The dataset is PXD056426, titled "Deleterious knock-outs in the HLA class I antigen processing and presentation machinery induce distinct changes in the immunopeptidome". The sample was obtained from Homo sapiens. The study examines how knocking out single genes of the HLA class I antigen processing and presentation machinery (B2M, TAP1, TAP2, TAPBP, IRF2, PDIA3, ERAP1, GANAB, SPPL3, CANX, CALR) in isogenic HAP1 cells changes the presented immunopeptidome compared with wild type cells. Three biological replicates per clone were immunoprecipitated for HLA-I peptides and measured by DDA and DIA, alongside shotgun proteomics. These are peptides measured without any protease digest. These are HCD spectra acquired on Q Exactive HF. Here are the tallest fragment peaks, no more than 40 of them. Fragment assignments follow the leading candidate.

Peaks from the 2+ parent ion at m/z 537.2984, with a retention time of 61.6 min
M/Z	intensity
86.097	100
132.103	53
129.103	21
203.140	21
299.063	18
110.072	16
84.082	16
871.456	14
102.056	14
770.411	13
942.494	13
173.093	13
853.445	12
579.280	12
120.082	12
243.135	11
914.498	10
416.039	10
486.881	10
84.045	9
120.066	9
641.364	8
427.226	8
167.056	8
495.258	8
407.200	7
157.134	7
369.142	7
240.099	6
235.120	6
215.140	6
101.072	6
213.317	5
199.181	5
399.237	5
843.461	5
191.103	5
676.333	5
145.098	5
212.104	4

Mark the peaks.
y1 at 132.10; y2 at 203.14; b2 at 243.14; b3 at 399.24; b5 at 641.36; b6 at 770.41; b7 at 871.46; b8 at 942.49; b7-H2O at 853.45; b7-H2O(2+) at 427.23; a2 at 215.14; a7 at 843.46; a8 at 914.50; int TA-CO at 145.10; int TA at 173.09; immonium E-H2O at 84.05; immonium L/I at 86.10; immonium E at 102.06

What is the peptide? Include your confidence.
#1 LERIEETAL (99%)

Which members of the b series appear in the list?
b2, b3, b5, b6, b7 and b8.

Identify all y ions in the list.
y1 and y2.

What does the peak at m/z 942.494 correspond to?
For m/z 942.494, the assignment is b8: the first 8 residues (LERIEETA), charge 1+.